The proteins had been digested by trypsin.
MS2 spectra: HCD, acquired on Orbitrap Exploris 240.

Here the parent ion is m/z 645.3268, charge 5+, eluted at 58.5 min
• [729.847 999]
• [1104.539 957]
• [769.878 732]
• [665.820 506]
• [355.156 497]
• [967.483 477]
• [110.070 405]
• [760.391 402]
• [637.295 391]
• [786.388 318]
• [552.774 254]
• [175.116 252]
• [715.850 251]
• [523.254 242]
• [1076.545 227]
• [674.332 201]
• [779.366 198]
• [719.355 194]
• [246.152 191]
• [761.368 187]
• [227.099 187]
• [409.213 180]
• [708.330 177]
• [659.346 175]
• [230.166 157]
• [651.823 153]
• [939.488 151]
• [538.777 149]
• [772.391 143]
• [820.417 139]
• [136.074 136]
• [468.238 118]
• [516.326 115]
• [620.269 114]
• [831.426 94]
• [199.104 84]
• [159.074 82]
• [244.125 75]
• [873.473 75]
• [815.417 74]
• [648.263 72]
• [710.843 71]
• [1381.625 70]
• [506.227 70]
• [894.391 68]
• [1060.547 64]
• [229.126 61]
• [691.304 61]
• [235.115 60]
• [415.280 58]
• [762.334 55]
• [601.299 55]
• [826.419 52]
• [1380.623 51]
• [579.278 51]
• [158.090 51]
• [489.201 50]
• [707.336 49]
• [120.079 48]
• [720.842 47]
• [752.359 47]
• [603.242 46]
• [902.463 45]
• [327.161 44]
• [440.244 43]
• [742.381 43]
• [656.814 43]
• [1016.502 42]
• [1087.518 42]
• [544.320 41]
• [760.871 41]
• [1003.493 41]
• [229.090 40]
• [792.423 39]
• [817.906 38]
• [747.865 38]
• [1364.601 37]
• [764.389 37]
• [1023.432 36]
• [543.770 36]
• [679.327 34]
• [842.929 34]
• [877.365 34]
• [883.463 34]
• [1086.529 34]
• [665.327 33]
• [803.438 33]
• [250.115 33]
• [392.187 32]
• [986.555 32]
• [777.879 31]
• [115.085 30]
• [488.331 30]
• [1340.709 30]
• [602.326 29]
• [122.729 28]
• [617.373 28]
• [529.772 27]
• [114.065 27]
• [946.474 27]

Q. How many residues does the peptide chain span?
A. 26 residues in total.

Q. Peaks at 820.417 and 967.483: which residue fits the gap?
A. The match is phenylalanine (F): gap 147.066, residue mass 147.068.

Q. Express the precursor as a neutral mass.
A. 3221.598 Da, the result of (m/z minus 1.00728) times 5.

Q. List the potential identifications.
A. TGTYRQLFHPEQLITGK[TMT6plex]EDAANNYAR
Conf.: 0.99

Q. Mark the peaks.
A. b12^2+ at 729.847, b9 at 1104.539, y12^2+ at 769.878, b11^2+ at 665.820, int(PEQ) at 355.156, b8 at 967.483, imm H at 110.070, y5 at 637.295, b13^2+ at 786.388, b9^2+ at 552.774, y1 at 175.116, y4 at 523.254, a9 at 1076.545, y7 at 779.366, y11^2+ at 719.355, y2 at 246.152, y12-NH3^2+ at 761.368, int(PE) at 227.099, y3 at 409.213, y6 at 708.330, int(GK[TMT6plex]ED) at 659.346, cleaved tag at 230.166, a8 at 939.488, b7 at 820.417, imm Y at 136.074, int(PEQL) at 468.238, int(TGK[TMT6plex]) at 516.326, y5-NH3 at 620.269, int(PE-CO) at 199.104, b2 at 159.074, b19^3+ at 815.417, y11-NH3^2+ at 710.843, y4-NH3 at 506.227, y8 at 894.391, y2-NH3 at 229.126, y6-NH3 at 691.304, int(HP) at 235.115, int(GK[TMT6plex]) at 415.280, y7-NH3 at 762.334, b10^2+ at 601.299, y13^2+ at 826.419, b5 at 579.278, y1-NH3 at 158.090, b6 at 707.336, imm F at 120.079, b12-H2O^2+ at 720.842, b11-H2O^2+ at 656.814, b9-NH3 at 1087.518, int(GK[TMT6plex]E) at 544.320, y12-H2O^2+ at 760.871, int(NN) at 229.090, a7 at 792.423, y13-NH3^2+ at 817.906, y9 at 1023.432, b9-H2O^2+ at 543.770, b14^2+ at 842.929, y8-NH3 at 877.365, b9-H2O at 1086.529, y3-NH3 at 392.187, b13-NH3^2+ at 777.879, int(K[TMT6plex]ED) at 602.326

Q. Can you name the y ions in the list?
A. y1, y2, y3, y4, y5, y6, y7, y8, y9, y11, y12 and y13.